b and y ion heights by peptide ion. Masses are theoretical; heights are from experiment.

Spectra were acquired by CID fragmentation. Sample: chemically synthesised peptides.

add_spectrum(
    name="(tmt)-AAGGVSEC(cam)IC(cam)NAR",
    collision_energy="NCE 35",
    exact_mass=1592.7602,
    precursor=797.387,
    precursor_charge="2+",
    peakList=[(246.156,40,"y2"),(301.207,540,"b1"),(360.199,70,"y3"),(372.244,420,"b2"),(429.266,290,"b3"),(486.287,650,"b4"),(520.230,220,"y4"),(554.747,10,"y9^2+"),(583.258,10,"y10^2+"),(585.356,800,"b5"),(611.769,10,"y11^2+"),(672.388,390,"b6"),(793.344,20,"y6"),(801.430,450,"b7"),(922.387,220,"y7"),(961.461,550,"b8"),(1009.419,900,"y8"),(1074.545,530,"b9"),(1108.487,200,"y9"),(1165.509,320,"y10"),(1222.530,860,"y11"),(1234.576,190,"b10"),(1293.567,1000,"y12"),(1348.619,210,"b11"),(1419.656,340,"b12")]
)

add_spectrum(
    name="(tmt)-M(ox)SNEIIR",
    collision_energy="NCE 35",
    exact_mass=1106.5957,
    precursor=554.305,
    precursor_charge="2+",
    peakList=[(175.119,340,"y1"),(288.203,100,"y2"),(366.206,20,"y6^2+"),(377.206,130,"b1"),(401.287,1000,"y3"),(464.238,80,"b2"),(530.330,70,"y4"),(578.281,30,"b3"),(644.373,320,"y5"),(707.323,960,"b4"),(731.405,350,"y6"),(820.407,670,"b5"),(933.491,610,"b6")]
)

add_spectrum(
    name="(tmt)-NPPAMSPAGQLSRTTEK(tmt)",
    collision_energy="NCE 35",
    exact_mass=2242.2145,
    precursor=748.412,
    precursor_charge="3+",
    peakList=[(344.213,450,"b1"),(354.210,10,"y4^2+"),(376.276,130,"y1"),(441.266,50,"b2"),(505.318,60,"y2"),(532.319,10,"y7^2+"),(596.348,10,"y8^2+"),(606.366,60,"y3"),(609.356,50,"b4"),(624.859,20,"y9^2+"),(660.378,20,"y10^2+"),(707.414,110,"y4"),(708.904,130,"y11^2+"),(740.396,60,"b5"),(752.420,40,"y12^2+"),(768.911,40,"b13^2+"),(817.940,100,"y13^2+"),(819.435,40,"b14^2+"),(827.428,100,"b6"),(853.459,130,"y14^2+"),(863.515,10,"y5"),(869.959,10,"b15^2+"),(901.985,410,"y15^2+"),(934.480,190,"b16^2+"),(950.547,1000,"y6"),(995.518,20,"b8"),(1052.540,20,"b9"),(1063.631,10,"y7"),(1180.598,20,"b10"),(1248.711,20,"y9"),(1416.801,30,"y11"),(1503.833,20,"y12")]
)

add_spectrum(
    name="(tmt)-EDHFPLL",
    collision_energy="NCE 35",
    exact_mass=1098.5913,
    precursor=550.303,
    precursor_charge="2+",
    peakList=[(245.186,40,"y2"),(342.239,420,"y3"),(359.213,10,"b1"),(371.200,20,"y6^2+"),(379.687,150,"b4^2+"),(428.214,270,"b5^2+"),(474.240,60,"b2"),(484.756,600,"b6^2+"),(489.307,100,"y4"),(611.299,210,"b3"),(626.366,10,"y5"),(741.393,10,"y6"),(758.367,1000,"b4")]
)

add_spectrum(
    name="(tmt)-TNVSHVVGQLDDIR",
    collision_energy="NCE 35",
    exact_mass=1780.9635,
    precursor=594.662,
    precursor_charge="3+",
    peakList=[(175.119,10,"y1"),(288.203,390,"y2"),(384.714,430,"b5^2+"),(403.230,40,"y3"),(434.248,510,"b6^2+"),(445.261,10,"b2"),(483.782,270,"b7^2+"),(512.293,100,"b8^2+"),(518.257,50,"y4"),(544.329,40,"b3"),(576.312,170,"y10^2+"),(631.361,200,"b4"),(632.864,40,"b10^2+"),(690.378,80,"b11^2+"),(747.891,1000,"b12^2+"),(759.400,60,"y6"),(768.420,90,"b5"),(804.433,30,"b13^2+"),(816.421,300,"y7"),(867.489,50,"b6"),(915.489,350,"y8"),(966.557,30,"b7"),(1014.558,60,"y9")]
)

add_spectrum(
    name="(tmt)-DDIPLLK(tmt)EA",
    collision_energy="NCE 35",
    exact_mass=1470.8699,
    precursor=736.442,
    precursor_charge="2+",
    peakList=[(345.197,170,"b1"),(460.224,1000,"b2"),(573.308,390,"b3"),(576.355,130,"y3"),(627.397,320,"b7^2+"),(670.361,30,"b4"),(689.440,70,"y4"),(691.918,500,"b8^2+"),(783.445,90,"b5"),(802.524,50,"y5"),(896.529,70,"b6"),(899.576,930,"y6"),(1012.660,570,"y7"),(1127.687,210,"y8")]
)